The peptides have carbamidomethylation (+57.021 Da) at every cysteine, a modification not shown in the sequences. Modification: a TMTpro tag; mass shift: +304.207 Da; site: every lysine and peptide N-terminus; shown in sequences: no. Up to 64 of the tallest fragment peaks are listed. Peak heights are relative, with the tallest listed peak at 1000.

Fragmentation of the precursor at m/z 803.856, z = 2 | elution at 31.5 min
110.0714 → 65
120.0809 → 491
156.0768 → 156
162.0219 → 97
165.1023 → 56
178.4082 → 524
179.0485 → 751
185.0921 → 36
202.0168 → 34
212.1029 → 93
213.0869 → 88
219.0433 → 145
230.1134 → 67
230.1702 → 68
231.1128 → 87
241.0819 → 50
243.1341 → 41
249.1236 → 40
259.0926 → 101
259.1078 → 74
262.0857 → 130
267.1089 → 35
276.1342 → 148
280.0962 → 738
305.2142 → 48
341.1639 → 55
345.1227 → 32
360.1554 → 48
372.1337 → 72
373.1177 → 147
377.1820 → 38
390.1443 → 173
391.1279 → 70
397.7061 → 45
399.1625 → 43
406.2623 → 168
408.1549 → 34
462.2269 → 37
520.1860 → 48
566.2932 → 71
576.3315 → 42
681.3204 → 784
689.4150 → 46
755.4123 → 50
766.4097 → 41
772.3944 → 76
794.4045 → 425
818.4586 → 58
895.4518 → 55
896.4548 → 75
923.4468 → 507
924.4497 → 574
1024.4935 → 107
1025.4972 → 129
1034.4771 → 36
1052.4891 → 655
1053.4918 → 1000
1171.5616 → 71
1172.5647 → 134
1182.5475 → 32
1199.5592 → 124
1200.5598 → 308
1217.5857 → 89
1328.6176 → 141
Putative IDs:
1. TCDLEEFQTC (very strong)
Modified residues: only the fixed ones
Elemental formula: C60[13C]7H104N14[15N]2O25S2
Theoretical neutral mass: 1605.6975 Da
Matched intensity: 62%
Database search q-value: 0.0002
From protein: Zinc phosphodiesterase ELAC protein 2 (ELAC2, Q9BQ52)
Location: 631-640
Taxon: Homo sapiens
Cleavage: one end was not made by the enzyme
Order not shown by the fragments: none
Labelled peaks:
179.0485 y1 +C
280.0962 y2 +T
408.1549 y3 +Q
406.2623 b1 +T
566.2932 b2 +C
681.3204 b3 +D
794.4045 b4 +L
923.4468 b5 +E
1052.4891 b6 +E
1199.5592 b7 +F
262.0857 y2-H2O
390.1443 y3-H2O
391.1279 y3-NH3
1034.4771 b6-H2O
766.4097 a4
895.4518 a5
1024.4935 a6
1171.5616 a7
212.1029 internal-QT-H2O
230.1134 internal-QT
241.0819 internal-EE-H2O
243.1341 internal-LE
259.0926 internal-EE
276.1342 internal-FQ
377.1820 internal-FQT
120.0809 immonium F
305.2142 tag ion
924.4497 b5 isotope
1025.4972 a6 isotope

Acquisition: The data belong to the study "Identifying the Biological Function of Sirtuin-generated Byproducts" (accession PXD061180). The sample comes from Homo sapiens. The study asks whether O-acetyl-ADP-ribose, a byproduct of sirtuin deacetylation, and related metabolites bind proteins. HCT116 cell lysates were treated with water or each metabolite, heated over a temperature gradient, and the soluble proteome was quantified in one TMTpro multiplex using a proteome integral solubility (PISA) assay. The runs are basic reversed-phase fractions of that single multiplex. Sample details: strain: HCT116; material: cell lysate; extract: soluble fraction after 48-58 °C heat gradient; multiplexed treatments: water control, O-acetyl-ADP-ribose, ADP-ribose, nicotinamide, NAD, AMP (1 mM each). The protease used was trypsin. Instrument used: Orbitrap Fusion Lumos. Fragmentation used: HCD.